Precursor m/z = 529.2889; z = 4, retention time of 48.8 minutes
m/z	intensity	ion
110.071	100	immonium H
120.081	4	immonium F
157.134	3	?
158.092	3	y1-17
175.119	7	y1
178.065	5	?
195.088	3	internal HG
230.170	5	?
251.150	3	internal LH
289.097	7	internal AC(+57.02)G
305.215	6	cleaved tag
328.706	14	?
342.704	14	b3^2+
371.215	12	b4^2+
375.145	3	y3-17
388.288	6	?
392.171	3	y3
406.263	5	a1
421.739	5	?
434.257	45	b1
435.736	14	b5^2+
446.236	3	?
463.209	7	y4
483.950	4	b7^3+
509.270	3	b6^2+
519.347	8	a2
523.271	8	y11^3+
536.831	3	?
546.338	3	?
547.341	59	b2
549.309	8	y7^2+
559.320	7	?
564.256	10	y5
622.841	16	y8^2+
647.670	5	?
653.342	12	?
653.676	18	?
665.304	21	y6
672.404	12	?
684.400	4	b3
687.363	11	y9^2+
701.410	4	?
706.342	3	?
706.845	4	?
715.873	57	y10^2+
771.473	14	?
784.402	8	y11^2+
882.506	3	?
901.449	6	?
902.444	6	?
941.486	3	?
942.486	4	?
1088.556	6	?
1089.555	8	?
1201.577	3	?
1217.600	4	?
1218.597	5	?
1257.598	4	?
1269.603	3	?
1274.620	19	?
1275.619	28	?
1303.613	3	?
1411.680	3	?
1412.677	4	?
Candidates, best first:
- (+304.21)-ELHGEFK(+304.21)TTAC(+57.02)GR [99%]
Calculated monoisotopic mass: 2113.1236 Da
Precursor mass error: +1.4 ppm
Share of listed intensity explained: 66%
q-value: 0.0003
Protein match: Neuronal membrane glycoprotein M6-b (Gpm6b, P35803)
Position in protein: 158-170
Organism: Mus musculus
Neutral mass: 2113.126 Da
Order not fixed by the main ion series: C11-G12

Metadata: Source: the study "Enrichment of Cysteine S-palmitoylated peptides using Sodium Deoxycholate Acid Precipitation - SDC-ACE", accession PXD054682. Species in the dataset: Acyrthosiphon pisum and Mus musculus. Recorded for this sample: material: tissue membrane protein fraction (pooled TMT mix of six tissues); tmt channels: kidney, heart, brain, liver, brown adipose tissue, white adipose tissue (2 replicates each), tissue mixture; extract: SDC-ACE enriched de-palmitoylated peptides; method: TMTpro labelling, high pH RP fractionation, Orbitrap Exploris 480, HCD; fraction: high pH fraction 05. Proteolysis was carried out with trypsin. Dissociation method: HCD.